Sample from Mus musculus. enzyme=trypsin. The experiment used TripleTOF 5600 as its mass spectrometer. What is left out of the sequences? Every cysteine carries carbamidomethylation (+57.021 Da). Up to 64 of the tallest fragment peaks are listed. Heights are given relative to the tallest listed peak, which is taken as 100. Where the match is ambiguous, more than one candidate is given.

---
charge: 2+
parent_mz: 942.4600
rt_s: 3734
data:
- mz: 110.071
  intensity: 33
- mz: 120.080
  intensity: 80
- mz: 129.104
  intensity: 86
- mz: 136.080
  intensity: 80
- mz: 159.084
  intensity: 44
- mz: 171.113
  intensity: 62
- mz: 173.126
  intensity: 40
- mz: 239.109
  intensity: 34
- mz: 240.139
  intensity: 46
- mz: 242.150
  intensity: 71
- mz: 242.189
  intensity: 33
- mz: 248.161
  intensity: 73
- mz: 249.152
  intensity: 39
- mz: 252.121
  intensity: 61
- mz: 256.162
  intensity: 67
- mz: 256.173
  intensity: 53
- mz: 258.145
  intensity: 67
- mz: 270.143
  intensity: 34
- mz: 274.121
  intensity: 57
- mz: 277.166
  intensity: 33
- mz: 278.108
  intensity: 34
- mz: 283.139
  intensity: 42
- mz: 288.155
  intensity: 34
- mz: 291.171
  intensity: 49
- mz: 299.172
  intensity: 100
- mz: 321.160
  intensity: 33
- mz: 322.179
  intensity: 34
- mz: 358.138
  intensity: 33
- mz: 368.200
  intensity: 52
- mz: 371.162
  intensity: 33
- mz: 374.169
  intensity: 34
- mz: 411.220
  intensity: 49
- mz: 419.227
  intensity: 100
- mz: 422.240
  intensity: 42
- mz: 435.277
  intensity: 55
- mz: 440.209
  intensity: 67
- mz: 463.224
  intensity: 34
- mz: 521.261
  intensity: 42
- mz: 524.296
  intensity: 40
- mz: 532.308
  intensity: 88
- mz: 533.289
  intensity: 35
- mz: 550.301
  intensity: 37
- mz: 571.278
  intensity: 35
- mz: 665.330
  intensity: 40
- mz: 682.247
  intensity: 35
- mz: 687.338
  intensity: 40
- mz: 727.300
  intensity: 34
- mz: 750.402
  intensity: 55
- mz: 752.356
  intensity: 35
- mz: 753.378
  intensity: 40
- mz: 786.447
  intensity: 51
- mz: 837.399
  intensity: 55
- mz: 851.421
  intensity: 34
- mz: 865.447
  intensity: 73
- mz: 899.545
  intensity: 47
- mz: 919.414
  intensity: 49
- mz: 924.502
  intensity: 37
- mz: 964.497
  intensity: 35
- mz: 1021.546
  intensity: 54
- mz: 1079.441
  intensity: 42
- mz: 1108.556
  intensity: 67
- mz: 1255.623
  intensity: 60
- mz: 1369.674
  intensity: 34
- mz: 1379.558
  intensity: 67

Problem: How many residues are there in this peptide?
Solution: 17 residues.

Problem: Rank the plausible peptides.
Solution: QQNSGNFSGVISDDLFR
Estimated confidence: probable

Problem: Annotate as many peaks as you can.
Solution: 120.080: Imm-F | 239.109: b2-H2O | 371.162: b3 | 435.277: y3 | 550.301: y4 | 665.330: y5 | 752.356: y6 | 865.447: y7 | 964.497: y8 | 1021.546: y9 | 1108.556: y10 | 1255.623: y11 | 1369.674: y12

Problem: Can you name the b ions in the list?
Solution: b3.

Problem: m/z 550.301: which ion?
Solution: What appears at m/z 550.301 is y4, namely the last 4 residues (DLFR), charge 1+.

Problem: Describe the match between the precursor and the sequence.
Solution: Against the calculated m/z of 942.4478, the error is +13.0 ppm.